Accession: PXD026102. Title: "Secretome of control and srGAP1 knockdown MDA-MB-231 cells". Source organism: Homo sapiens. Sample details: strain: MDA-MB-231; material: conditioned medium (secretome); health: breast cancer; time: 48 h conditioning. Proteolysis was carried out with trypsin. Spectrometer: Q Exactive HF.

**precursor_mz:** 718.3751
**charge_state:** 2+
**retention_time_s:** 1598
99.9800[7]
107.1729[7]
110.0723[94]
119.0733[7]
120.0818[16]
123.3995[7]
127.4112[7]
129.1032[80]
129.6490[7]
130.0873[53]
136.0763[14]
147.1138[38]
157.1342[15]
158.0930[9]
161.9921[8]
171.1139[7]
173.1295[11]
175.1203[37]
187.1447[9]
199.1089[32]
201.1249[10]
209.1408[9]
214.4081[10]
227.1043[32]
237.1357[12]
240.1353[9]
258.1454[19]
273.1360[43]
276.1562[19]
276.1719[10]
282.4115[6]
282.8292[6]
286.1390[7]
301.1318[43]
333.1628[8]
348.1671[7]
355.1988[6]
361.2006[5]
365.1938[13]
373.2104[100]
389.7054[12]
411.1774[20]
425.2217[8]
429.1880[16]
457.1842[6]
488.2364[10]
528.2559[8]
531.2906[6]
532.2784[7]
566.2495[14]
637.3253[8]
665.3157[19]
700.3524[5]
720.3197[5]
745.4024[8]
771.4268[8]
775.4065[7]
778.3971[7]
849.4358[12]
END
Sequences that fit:
1. HYQHVLAVDPEK (confident)
Calculated monoisotopic mass: 1434.7256 Da
Matched intensity: 75%
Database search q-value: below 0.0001
Measured neutral mass: 1434.736 Da
Peaks accounted for: {"Imm-H": 110.07, "y1-H2O": 129.10, "y1-NH3": 130.09, "Imm-Y": 136.08, "y1": 147.11, "int AV": 171.11, "int PE-CO": 199.11, "int HV-CO": 209.14, "int PE": 227.10, "int HV": 237.14, "y2-H2O": 258.15, "a2": 273.14, "y2": 276.16, "int AVD": 286.14, "b2": 301.13, "y3-H2O": 355.20, "int QHV": 365.19, "y3": 373.21, "b6 2+": 389.71, "b3-H2O": 411.18, "b7 2+": 425.22, "b3": 429.19, "y4": 488.24, "int YQHV": 528.26, "b9 2+": 532.28, "b4": 566.25, "a5": 637.33, "b5": 665.32, "y7": 771.43, "b6": 778.40, "b7": 849.44}